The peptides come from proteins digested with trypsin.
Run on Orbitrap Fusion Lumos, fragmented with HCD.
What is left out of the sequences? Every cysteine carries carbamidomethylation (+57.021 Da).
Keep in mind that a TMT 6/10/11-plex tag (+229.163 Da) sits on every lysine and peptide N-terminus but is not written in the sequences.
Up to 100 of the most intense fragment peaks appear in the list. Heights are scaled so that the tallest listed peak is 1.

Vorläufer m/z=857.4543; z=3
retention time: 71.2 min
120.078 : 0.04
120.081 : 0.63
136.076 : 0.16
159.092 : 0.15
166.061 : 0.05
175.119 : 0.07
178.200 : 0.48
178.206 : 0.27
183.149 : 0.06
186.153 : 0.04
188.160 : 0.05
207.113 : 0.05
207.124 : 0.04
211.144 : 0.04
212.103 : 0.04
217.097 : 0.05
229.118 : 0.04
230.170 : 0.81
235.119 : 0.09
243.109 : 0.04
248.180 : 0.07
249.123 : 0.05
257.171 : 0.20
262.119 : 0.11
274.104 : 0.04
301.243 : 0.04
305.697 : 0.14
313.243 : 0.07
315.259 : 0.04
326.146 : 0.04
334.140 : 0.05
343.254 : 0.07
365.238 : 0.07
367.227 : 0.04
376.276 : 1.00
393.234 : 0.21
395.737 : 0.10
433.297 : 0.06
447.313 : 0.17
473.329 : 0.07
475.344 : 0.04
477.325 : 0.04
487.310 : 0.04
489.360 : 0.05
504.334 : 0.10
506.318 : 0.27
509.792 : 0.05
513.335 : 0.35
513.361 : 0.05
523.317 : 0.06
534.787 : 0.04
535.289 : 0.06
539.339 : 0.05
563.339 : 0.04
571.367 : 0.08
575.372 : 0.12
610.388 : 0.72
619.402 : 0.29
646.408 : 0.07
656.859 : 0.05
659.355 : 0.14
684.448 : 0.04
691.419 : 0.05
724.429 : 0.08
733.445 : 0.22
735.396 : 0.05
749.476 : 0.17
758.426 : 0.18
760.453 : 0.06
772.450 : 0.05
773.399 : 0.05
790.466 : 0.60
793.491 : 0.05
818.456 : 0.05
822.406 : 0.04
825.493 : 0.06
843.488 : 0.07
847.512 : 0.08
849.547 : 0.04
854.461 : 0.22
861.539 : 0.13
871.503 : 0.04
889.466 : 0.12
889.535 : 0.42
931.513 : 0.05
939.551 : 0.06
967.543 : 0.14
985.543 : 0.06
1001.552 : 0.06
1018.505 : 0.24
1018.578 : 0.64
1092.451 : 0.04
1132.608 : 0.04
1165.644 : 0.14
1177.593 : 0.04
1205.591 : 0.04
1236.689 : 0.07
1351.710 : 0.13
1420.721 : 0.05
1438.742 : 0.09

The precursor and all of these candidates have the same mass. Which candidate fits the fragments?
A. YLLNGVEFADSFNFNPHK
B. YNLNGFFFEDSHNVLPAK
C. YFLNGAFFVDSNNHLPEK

The answer is A. Count the b and y ions that match: 20 for A, 3 for B and 2 for C.

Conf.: 0.99
Assigned peaks: 376.276 -> y1 +K, 513.335 -> y2 +H, 257.171 -> y2++, 610.388 -> y3 +P, 305.697 -> y3++, 724.429 -> y4 +N, 871.503 -> y5 +F, 985.543 -> y6 +N, 1132.608 -> y7 +F, 393.234 -> b1 +Y, 506.318 -> b2 +L, 619.402 -> b3 +L, 733.445 -> b4 +N, 790.466 -> b5 +G, 889.535 -> b6 +V, 1018.578 -> b7 +E, 1165.644 -> b8 +F, 1236.689 -> b9 +A, 1351.710 -> b10 +D, 1438.742 -> b11 +S, 772.450 -> b5-H2O, 1001.552 -> b7-NH3, 1420.721 -> b11-H2O, 365.238 -> a1, 861.539 -> a6, 207.124 -> int. PH-CO, 212.103 -> int. NP, 229.118 -> int. VE, 235.119 -> int. PH, 262.119 -> int. FN, 274.104 -> int. ADS, 334.140 -> int. FAD, 120.081 -> Imm-F, 136.076 -> Imm-Y, 230.170 -> cleaved tag
Probably mixed in: GIYSFGLMETNFYDQAQK (3+, m/z 857.44): 504.334 -> y2, 563.339 -> b3, 575.372 -> y3, 818.456 -> y5, 854.461 -> b6, 967.543 -> b7